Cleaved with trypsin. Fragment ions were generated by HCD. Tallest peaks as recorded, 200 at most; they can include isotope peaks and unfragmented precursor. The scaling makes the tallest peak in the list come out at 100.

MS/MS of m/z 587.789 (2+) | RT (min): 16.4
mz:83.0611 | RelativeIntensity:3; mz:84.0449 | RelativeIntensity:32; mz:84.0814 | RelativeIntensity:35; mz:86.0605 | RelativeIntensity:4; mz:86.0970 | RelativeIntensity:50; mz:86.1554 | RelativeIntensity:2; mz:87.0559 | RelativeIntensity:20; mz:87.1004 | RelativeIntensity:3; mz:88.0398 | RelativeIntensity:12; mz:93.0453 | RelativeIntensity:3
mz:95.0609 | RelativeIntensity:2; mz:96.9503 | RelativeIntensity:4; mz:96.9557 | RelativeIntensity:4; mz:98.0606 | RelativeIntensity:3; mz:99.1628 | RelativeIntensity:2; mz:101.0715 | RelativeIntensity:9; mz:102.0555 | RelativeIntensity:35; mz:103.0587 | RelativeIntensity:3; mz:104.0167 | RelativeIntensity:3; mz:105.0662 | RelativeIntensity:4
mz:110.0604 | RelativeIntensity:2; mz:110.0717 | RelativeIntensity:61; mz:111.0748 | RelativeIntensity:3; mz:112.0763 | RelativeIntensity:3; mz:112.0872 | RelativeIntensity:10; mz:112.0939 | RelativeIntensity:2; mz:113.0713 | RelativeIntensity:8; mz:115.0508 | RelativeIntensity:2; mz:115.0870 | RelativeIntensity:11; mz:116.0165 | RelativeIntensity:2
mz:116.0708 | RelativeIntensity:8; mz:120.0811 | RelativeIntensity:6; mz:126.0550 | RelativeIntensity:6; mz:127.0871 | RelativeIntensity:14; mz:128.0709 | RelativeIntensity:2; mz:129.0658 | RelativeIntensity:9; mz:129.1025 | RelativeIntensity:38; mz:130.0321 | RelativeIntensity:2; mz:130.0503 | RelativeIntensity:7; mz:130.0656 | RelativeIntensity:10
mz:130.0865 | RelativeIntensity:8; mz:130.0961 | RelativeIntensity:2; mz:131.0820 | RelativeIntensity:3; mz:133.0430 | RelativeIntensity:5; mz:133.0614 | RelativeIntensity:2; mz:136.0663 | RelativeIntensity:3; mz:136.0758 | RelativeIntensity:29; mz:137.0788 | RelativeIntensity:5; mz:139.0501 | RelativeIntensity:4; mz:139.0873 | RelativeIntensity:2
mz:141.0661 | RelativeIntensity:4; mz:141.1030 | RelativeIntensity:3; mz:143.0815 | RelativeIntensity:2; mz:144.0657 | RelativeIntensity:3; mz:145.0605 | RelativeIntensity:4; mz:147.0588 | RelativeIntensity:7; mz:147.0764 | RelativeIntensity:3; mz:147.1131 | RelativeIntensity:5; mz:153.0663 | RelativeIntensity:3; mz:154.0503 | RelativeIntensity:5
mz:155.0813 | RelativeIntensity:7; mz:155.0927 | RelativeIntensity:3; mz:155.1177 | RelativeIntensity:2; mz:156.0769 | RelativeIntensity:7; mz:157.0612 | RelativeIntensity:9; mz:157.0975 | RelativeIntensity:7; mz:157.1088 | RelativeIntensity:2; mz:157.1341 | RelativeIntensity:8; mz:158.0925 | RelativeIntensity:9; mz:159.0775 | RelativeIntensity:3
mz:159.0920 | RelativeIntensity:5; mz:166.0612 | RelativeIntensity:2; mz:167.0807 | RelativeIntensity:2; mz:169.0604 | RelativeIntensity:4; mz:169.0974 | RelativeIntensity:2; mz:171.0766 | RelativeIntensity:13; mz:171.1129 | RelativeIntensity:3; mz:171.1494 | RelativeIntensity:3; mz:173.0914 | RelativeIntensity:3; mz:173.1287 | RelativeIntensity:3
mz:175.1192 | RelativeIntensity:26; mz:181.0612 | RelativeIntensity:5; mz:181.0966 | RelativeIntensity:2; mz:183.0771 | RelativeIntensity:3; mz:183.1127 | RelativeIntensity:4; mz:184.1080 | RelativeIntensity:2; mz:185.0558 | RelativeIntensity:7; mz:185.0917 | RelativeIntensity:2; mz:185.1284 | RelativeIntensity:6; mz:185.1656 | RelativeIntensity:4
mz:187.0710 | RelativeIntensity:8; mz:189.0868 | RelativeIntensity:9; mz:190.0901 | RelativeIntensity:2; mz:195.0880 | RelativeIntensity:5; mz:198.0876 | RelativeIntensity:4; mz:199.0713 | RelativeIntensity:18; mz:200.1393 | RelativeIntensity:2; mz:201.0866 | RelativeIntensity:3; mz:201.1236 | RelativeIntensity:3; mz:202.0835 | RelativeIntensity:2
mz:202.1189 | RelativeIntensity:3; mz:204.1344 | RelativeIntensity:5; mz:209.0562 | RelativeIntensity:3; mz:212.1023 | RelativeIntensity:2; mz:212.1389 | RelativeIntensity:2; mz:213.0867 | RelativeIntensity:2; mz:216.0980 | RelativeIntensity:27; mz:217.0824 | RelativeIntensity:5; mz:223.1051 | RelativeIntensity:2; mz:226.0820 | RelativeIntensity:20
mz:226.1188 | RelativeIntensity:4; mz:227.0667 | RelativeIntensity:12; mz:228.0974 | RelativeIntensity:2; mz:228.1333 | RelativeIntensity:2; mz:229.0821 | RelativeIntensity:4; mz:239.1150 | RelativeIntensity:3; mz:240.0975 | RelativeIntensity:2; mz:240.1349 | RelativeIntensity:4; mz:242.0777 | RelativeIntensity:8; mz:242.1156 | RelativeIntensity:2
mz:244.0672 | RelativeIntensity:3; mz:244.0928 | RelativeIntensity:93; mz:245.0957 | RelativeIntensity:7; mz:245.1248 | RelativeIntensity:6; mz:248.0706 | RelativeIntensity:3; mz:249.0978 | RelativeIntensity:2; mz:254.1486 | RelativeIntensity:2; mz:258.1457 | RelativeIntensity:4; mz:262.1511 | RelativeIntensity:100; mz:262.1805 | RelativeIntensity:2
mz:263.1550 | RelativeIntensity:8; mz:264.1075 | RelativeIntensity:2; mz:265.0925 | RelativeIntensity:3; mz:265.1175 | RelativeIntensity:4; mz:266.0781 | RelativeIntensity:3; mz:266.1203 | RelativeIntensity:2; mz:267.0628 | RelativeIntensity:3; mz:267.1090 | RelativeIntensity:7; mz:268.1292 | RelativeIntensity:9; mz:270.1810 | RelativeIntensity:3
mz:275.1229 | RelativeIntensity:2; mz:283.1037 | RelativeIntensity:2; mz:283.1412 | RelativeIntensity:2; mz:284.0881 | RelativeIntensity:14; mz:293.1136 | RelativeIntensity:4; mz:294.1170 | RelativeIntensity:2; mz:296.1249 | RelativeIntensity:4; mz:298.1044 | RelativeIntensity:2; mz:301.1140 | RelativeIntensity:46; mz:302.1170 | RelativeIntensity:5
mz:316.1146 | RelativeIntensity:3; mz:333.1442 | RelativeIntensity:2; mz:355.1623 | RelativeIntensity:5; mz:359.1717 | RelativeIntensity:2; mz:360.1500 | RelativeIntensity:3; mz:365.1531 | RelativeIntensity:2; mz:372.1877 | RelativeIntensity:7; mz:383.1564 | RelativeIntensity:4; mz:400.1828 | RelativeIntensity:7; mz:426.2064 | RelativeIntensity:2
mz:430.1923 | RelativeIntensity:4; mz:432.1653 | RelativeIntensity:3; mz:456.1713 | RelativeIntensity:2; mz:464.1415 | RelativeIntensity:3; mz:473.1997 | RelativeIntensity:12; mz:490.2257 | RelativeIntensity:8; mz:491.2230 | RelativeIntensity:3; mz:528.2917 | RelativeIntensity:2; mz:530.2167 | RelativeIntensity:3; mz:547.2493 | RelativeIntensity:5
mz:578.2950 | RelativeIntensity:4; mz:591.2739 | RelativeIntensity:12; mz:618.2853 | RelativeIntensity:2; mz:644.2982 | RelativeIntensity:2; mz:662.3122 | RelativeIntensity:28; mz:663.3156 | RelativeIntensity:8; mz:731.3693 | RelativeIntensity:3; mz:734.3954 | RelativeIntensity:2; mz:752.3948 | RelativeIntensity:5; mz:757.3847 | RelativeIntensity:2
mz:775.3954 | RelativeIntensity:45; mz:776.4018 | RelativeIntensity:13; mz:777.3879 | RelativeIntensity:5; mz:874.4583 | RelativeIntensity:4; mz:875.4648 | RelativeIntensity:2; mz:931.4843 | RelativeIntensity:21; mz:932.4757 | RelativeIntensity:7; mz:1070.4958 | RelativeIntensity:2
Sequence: NEGVLATP[Oxidation]DSR 75%
Observed mass: 1173.563 Da
What each peak is: imm(E-H2O) at 84.0449; imm(L/I) at 86.0970; a(1)+ at 87.0559; imm(L/I) iso1 at 87.1004; imm(D) at 88.0398; imm(E) at 102.0555; imm(E) iso1 at 103.0587; imm(R-NH3) at 112.0872; int(GV-CO) at 129.1025; int(AT-H2O) at 155.0813; int(GV) at 157.0975; y(1)-H2O+ at 157.1088; int(LA-CO) at 157.1341; y(1)-NH3+ at 158.0925; int(EG-CO) at 159.0775; int(EG-H2O) at 169.0604; int(AT) at 173.0914; y(1)+ at 175.1192; int(LA) at 185.1284; int(EG) at 187.0710; int(P[Oxidation]D-CO) at 201.0866; a(2)+ at 216.0980; b(2)-H2O+ at 226.0820; b(2)-NH3+ at 227.0667; int(P[Oxidation]D) at 229.0821; b(2)+ at 244.0928; b(2)+ iso1 at 245.0957; y(2)-NH3+ at 245.1248; y(2)+ at 262.1511; y(2)+ iso1 at 263.1550; int(GVL) at 270.1810; b(3)-H2O+ at 283.1037; b(3)-NH3+ at 284.0881; int(P[Oxidation]DS-H2O) at 298.1044; b(3)+ at 301.1140; b(3)+ iso1 at 302.1170; int(P[Oxidation]DS) at 316.1146; y(3)-H2O+ at 359.1717; y(3)-NH3+ at 360.1500; a(4)+ at 372.1877; b(4)-NH3+ at 383.1564; b(4)+ at 400.1828; y(4)-NH3+ at 473.1997; y(4)+ at 490.2257; y(5)+ at 591.2739; y(6)-H2O+ at 644.2982; y(6)+ at 662.3122; y(6)+ iso1 at 663.3156; y(7)-H2O+ at 757.3847; y(7)+ at 775.3954; y(7)+ iso1 at 776.4018; y(8)+ at 874.4583; y(8)+ iso1 at 875.4648; y(9)+ at 931.4843